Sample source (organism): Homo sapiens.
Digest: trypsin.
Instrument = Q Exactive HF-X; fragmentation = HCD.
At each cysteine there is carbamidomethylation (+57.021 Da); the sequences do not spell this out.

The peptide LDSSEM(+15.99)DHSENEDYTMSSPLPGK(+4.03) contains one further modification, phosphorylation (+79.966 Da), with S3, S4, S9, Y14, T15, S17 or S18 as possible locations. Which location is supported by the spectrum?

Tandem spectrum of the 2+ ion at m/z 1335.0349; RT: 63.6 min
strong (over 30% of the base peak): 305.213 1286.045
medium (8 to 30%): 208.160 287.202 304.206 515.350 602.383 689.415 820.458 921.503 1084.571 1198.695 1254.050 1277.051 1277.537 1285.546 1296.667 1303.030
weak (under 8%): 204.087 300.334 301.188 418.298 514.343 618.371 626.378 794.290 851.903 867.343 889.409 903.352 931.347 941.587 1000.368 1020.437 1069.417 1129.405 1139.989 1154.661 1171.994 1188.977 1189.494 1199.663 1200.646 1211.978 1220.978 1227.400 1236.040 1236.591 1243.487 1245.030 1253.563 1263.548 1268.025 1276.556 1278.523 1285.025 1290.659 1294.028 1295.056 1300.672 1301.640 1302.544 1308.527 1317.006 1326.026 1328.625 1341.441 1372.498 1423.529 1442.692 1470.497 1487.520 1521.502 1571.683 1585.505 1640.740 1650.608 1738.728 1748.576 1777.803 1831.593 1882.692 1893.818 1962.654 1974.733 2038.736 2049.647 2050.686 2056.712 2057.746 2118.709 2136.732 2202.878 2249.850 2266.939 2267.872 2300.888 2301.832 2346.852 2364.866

Modified at S9: LDSSEM(+15.99)DHS(+79.97)ENEDYTMSSPLPGK(+4.03). Localization to S9 is in line with b7 at 794.290, b8 at 931.347 and y15 at 1738.728; localization to S4 is not. The assignment to S9 agrees with y10 at 1084.571, y13 at 1442.692 and b13 at 1585.505, while the assignment to Y14 does not. Localization to S9 is in line with b7 at 794.290, b8 at 931.347 and y15 at 1738.728; localization to S3 is not.

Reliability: 99%
Peak labels: [(208.160, "y2"), (305.213, "y3"), (418.298, "y4"), (515.350, "y5"), (602.383, "y6"), (689.415, "y7"), (820.458, "y8"), (921.503, "y9"), (1084.571, "y10"), (1328.625, "y12"), (1442.692, "y13"), (1738.728, "y15"), (1069.417, "y18++"), (1220.978, "y21++"), (794.290, "b7"), (931.347, "b8"), (1227.400, "b10"), (1341.441, "b11"), (1585.505, "b13"), (1748.576, "b14"), (2364.866, "b20"), (287.202, "y3-H2O"), (1640.740, "y15-H3PO4"), (1777.803, "y16-H3PO4"), (889.409, "y16-H3PO4++"), (1020.437, "y18-H3PO4++"), (2202.878, "y19-CH4SO"), (2249.850, "y19-NH3"), (1171.994, "y21-H3PO4++"), (1188.977, "y21-CH4SO++"), (1211.978, "y21-H2O++"), (1000.368, "b9-H3PO4"), (1129.405, "b10-H3PO4"), (1372.498, "b12-H3PO4"), (1487.520, "b13-H3PO4"), (1521.502, "b13-CH4SO"), (1650.608, "b14-H3PO4"), (1831.593, "b15-H2O"), (1882.692, "b16-H3PO4"), (1962.654, "b16-H2O"), (2050.686, "b17-NH3"), (2136.732, "b18-H2O"), (2346.852, "b20-H2O"), (903.352, "a8"), (1286.045, "parent-H3PO4++"), (1303.030, "parent-CH4SO++"), (1326.026, "parent-H2O++")]